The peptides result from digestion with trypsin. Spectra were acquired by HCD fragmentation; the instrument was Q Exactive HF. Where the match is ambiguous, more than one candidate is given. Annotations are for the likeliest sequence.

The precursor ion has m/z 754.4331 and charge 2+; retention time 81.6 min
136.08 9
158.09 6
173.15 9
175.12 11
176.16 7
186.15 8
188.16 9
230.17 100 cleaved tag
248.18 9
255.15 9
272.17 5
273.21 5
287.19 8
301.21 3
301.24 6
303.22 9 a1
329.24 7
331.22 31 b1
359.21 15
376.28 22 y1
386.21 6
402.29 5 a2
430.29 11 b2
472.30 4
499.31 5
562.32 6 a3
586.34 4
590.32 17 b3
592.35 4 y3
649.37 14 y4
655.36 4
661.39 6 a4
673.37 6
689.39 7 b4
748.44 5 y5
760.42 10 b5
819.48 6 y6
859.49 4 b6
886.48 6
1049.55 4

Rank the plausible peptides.
  [+229.1629]-TVC[+57.0215]VAVGSEK[+229.1629], 99%

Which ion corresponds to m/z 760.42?
Peak m/z 760.42 -> b5: the first 5 residues (TVCVA), charge 1+.